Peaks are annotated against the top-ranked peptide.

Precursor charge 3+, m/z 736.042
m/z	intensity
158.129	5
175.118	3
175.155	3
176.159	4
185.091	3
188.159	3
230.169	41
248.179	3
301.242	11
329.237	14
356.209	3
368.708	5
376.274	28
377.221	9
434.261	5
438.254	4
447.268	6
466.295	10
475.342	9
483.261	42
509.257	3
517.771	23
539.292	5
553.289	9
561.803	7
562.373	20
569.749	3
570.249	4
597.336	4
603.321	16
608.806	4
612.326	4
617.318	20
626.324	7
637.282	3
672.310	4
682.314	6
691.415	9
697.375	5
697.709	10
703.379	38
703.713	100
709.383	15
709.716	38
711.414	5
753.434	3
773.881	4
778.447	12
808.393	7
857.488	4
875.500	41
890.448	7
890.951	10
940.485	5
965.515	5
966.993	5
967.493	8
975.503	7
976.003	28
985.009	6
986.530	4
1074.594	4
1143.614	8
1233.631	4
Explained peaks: 185.091 = internal-PS, 230.169 = whole tag, 301.242 = a1, 329.237 = b1, 368.708 = b4-17^2, 376.274 = y1, 377.221 = b4^2, 438.254 = y6^2, 466.295 = b2, 475.342 = y2, 483.261 = b6^2, 517.771 = b7-98^2, 553.289 = b8-98^2, 562.373 = y3, 597.336 = b3, 617.318 = b9-98^2, 691.415 = y4, 703.379 = precursor-98^3, 753.434 = b4, 773.881 = b12-98^2, 778.447 = y5, 857.488 = y6-18, 875.500 = y6, 890.448 = y14-98^2, 890.951 = y14-98^2 iso1, 965.515 = b6, 986.530 = y7-17, 1074.594 = y8, 1143.614 = y9-98, 1233.631 = b9-98
Best match: [+229.1629]-VHMRPDS[+79.9663]AQPSESVK[+229.1629]
Certainty: 0.99
Lower-ranked matches: none close
Modified residues: a TMT 6/10/11-plex tag on the N-terminus, phosphorylation on S7 and a TMT 6/10/11-plex tag on K15
Calculated mass: 2205.1019 Da
Matched intensity: 54%
Bonds covered: 12 of 14
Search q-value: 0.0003
Source protein: Uncharacterized protein (CHLRE_09g387912v5, A0A2K3DDV8)
Residues: 1403-1417
Species: Chlamydomonas reinhardtii
Precursor neutral mass: 2205.104 Da

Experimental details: Material from Chlamydomonas reinhardtii was analysed. Digestion protease: trypsin. Ions fragmented via HCD.